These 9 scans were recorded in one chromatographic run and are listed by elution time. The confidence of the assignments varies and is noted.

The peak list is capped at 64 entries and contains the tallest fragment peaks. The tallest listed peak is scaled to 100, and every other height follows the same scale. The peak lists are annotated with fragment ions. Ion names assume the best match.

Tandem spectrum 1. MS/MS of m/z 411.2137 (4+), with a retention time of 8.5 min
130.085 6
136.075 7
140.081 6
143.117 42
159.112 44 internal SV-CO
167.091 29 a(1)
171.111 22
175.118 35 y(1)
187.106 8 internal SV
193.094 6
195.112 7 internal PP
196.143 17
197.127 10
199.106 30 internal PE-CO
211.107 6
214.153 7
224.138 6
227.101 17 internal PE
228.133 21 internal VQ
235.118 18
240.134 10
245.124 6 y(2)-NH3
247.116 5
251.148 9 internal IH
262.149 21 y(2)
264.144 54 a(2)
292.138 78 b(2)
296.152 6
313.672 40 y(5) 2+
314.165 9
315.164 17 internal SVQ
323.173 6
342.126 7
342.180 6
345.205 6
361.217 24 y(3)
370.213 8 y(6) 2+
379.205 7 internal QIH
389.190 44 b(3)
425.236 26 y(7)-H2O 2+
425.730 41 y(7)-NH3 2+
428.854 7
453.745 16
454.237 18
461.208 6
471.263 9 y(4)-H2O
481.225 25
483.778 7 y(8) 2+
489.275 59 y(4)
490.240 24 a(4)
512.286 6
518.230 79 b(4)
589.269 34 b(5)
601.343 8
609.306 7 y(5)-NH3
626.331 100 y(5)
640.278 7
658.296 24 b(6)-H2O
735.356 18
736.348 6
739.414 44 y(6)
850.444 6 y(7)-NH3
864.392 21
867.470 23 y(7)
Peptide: H[+57.0215]PPEASVQIHQVSR - 45%; alternatively HPPE[+57.0215]ASVQIHQVSR - 10%; alternatively [+57.0215]-HPPEASVQIHQVSR - 10%; alternatively something else - 35%
Observed mass: 1640.826 Da

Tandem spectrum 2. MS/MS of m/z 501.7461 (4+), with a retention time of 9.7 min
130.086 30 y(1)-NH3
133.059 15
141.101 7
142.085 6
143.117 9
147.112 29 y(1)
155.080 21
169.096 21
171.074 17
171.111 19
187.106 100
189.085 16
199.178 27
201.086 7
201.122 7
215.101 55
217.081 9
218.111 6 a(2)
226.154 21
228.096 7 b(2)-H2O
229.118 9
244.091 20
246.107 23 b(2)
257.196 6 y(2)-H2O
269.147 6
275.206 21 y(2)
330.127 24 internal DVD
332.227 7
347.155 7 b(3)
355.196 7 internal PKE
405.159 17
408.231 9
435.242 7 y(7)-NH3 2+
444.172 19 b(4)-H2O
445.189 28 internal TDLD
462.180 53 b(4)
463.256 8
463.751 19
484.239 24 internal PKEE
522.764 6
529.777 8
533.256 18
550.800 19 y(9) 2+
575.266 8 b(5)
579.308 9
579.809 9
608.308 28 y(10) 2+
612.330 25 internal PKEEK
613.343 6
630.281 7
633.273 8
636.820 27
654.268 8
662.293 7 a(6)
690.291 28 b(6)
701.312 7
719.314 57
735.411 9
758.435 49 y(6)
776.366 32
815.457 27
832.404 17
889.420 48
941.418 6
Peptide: [+57.0215]-TSTDLDVDVDQPKEEKK - 70%; alternatively something else - 30%
Observed mass: 2002.955 Da

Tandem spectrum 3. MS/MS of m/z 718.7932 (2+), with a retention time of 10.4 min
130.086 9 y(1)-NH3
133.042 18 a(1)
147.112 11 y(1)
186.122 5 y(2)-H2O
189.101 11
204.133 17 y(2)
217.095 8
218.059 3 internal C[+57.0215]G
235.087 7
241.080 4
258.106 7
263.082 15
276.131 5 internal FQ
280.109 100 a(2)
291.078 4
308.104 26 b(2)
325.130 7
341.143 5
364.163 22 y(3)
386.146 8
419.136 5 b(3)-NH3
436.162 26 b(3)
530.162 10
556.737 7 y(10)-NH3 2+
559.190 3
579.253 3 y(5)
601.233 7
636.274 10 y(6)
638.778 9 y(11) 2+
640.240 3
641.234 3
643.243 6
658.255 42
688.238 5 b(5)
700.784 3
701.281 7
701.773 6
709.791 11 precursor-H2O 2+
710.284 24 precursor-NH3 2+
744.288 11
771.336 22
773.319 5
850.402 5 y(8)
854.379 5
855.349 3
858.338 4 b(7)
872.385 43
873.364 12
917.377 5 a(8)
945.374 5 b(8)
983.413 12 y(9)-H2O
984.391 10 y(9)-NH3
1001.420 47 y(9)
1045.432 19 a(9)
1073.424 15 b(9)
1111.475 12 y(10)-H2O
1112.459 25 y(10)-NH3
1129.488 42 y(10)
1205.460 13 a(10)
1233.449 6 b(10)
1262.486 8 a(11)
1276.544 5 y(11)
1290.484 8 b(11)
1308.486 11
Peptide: C[+57.0215]FQETIGSQC[+57.0215]GK with a sodium ion in place of a proton (+21.982 Da) (unlocalised) - 90%
Organism: Homo sapiens; Observed mass: 1435.572 Da

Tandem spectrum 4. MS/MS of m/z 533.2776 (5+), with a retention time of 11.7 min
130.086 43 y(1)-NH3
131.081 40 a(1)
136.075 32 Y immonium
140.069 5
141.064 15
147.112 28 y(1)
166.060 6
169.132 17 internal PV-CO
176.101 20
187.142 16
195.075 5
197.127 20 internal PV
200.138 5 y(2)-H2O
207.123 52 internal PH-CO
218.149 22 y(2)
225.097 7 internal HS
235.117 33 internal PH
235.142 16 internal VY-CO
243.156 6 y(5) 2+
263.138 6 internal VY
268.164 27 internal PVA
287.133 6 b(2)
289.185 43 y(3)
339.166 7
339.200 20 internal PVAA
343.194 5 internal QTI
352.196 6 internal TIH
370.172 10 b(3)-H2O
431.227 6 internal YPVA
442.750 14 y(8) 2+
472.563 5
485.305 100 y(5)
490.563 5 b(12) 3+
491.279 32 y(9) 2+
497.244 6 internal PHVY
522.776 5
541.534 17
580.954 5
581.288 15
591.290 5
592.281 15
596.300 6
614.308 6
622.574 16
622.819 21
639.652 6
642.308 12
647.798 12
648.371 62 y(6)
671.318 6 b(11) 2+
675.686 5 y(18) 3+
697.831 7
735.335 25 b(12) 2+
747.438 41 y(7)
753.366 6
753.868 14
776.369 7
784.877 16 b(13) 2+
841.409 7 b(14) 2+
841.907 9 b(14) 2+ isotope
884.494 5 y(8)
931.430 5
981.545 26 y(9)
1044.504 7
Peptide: [+57.0215]-TQTIHSTYSHQQVIPHVYPVAAK - 70%; alternatively something else - 30%
Observed mass: 2661.352 Da

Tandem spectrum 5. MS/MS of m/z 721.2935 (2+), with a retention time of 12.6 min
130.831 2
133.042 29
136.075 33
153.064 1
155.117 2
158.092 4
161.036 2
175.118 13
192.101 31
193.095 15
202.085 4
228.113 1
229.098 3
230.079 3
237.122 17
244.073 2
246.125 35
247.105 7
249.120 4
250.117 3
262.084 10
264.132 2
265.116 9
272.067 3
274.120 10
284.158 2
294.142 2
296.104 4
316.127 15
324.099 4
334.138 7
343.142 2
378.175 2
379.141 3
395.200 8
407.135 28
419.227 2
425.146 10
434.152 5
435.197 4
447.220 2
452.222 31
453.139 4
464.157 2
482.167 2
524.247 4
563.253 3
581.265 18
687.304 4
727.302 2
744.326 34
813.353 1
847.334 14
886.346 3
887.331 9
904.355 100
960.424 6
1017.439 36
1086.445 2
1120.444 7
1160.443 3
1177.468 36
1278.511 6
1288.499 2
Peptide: unassigned
Observed mass: 1440.572 Da

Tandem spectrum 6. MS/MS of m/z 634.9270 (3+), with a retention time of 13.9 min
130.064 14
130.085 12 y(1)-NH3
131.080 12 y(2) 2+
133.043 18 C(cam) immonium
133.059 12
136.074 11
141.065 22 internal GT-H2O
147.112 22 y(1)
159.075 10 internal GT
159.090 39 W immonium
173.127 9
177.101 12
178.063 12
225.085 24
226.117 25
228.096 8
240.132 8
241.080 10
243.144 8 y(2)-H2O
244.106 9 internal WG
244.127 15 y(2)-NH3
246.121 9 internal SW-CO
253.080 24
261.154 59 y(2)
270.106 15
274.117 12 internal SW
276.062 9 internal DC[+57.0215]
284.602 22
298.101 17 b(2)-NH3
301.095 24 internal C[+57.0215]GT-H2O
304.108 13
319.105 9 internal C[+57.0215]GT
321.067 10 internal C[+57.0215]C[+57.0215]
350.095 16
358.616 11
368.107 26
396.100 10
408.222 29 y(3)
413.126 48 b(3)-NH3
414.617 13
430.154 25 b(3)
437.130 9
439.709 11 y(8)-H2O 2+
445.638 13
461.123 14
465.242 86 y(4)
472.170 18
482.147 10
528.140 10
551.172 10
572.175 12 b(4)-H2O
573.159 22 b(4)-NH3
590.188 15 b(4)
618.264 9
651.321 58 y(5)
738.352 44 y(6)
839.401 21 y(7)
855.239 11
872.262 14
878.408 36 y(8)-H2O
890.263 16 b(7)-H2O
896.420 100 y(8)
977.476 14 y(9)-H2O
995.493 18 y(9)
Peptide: [+57.0215]-QEDC[+57.0215]C[+57.0215]GTVGTSWGFNK - 55%; alternatively QE[+57.0215]DC[+57.0215]C[+57.0215]GTVGTSWGFNK - 10%; alternatively QED[+57.0215]C[+57.0215]C[+57.0215]GTVGTSWGFNK - 5%; alternatively something else - 30%
Observed mass: 1901.759 Da

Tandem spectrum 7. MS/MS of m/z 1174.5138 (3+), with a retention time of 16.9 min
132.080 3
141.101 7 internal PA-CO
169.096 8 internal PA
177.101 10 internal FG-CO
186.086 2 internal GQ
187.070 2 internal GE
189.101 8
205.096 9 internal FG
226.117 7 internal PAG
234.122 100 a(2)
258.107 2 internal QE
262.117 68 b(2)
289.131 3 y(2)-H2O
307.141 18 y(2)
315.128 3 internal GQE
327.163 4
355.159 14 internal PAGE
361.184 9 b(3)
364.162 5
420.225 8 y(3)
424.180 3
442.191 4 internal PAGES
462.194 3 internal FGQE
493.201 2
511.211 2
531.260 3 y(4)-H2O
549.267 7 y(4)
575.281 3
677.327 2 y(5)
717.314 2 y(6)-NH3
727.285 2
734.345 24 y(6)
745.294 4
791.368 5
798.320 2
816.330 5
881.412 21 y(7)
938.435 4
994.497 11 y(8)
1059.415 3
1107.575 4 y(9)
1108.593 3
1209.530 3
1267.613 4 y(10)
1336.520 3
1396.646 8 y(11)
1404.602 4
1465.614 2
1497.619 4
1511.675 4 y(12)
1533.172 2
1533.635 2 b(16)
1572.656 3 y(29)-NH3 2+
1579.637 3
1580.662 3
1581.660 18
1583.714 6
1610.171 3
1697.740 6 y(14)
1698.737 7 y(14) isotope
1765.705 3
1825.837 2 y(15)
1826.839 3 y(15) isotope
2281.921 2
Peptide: [+57.0215]-GFVPAGESSSEAGGENYKDADEC[+57.0215]LLFGQEIC[+57.0215]K - 70%; alternatively something else - 30%
Observed mass: 3520.520 Da

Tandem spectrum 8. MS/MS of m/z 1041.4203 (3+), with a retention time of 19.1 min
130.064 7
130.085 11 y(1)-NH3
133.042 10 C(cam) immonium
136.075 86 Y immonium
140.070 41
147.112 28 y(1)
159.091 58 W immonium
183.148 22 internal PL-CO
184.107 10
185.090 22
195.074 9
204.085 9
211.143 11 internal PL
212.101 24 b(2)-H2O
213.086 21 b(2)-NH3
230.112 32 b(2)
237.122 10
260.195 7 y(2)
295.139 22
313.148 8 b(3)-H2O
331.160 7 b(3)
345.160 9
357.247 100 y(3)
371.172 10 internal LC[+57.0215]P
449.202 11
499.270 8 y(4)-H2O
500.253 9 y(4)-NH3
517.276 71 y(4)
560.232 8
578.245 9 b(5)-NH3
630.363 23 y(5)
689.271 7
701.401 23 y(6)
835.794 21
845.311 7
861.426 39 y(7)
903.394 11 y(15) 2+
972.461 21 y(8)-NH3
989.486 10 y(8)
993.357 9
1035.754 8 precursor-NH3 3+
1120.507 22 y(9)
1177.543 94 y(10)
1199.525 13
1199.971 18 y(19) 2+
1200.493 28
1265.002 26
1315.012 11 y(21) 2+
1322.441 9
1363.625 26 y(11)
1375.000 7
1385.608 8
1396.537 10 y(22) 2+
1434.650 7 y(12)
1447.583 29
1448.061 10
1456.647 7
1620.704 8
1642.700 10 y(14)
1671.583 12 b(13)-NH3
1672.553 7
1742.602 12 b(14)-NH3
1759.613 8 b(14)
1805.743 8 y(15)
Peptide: QTTYTEC[+57.0215]C[+57.0215]C[+57.0215]LYGEAWGMQC[+57.0215]ALC[+57.0215]PLK, carrying a sodium ion in place of a proton (+21.982 Da) at an undetermined site - 90%
Organism: Homo sapiens; Observed mass: 3121.239 Da

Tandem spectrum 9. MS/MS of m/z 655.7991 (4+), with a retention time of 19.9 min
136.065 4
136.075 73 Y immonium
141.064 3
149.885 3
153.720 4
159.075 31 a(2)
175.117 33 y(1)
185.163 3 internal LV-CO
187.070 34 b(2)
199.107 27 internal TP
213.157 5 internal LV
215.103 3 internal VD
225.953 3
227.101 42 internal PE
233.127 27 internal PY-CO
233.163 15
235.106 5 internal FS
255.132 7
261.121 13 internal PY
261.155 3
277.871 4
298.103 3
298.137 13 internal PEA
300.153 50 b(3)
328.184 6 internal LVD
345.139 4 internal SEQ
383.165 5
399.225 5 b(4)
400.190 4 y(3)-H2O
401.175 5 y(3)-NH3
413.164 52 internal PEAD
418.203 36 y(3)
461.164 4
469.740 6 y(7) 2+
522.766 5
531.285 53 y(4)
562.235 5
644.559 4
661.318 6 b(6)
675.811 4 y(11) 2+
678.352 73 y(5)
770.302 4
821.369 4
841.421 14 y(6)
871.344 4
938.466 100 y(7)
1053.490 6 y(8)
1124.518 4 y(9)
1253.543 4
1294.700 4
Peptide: DALVDFSEQYTPEADPYFIQDR picked at isotope +1 - 99%
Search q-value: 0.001; Organism: Homo sapiens; Observed mass: 2619.167 Da (M+1 peak)

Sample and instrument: Sample from Homo sapiens. Proteolytic enzyme: trypsin. Fragmentation was carried out by HCD, with Q Exactive as the instrument.